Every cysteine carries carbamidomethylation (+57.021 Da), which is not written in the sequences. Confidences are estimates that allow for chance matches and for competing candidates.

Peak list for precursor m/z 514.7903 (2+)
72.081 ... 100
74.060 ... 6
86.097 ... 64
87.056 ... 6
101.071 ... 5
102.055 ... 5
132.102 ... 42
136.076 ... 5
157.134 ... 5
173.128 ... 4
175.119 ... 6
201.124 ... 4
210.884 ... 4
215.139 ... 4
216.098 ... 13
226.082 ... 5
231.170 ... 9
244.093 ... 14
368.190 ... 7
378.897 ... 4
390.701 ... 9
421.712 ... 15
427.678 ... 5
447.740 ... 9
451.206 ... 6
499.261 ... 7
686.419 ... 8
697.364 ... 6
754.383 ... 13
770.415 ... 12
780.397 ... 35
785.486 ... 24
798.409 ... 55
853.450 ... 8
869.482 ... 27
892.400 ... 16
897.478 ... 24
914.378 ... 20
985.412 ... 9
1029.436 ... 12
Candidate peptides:
* NEVRPTTVI (prob. 99%)
Modified residues: none | Formula: C44H77N13O15 | Calculated mass: 1027.5662 Da | Mass error: -0.2 ppm | Bond coverage: 6 of 8 | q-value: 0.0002 | Protein: Uncharacterized protein (NVIE_004140, A0A060HN10) | Protein positions: 58-66 | Measured neutral mass: 1027.566 Da | Order taken from the database: N1-E2, P5-T6
Fragment annotation: 72.081 (immonium V) | 74.060 (immonium T) | 86.097 (immonium L/I) | 87.056 (a1) | 102.055 (immonium E) | 132.102 (y1) | 173.128 (internal TV-28) | 201.124 (internal TV) | 216.098 (a2) | 226.082 (b2-18) | 231.170 (y2) | 244.093 (b2) | 390.701 (b7-18^2+) | 499.261 (b4) | 686.419 (y6) | 697.364 (b6) | 770.415 (a7) | 780.397 (b7-18) | 785.486 (y7) | 798.409 (b7) | 869.482 (a8) | 897.478 (b8)

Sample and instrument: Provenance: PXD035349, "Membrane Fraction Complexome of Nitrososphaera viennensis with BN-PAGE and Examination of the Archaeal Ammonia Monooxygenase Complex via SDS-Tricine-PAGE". Organism of origin: Nitrososphaera viennensis EN76. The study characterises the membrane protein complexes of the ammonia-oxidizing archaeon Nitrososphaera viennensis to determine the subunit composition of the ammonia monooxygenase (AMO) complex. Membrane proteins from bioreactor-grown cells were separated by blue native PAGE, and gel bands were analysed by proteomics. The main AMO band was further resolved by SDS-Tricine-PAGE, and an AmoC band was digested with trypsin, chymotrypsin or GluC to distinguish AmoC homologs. Sample conditions: strain: EN76; material: membrane fraction; medium: freshwater medium with ammonium chloride and pyruvate; setting: continuous bioreactor culture; extract: n-dodecyl-beta-D-maltoside solubilised membrane proteins, gel bands. Digest: trypsin. Tandem mass spectra were obtained on Q Exactive HF. Fragment peaks have been charge-reduced to 1+ wherever their charge could be determined.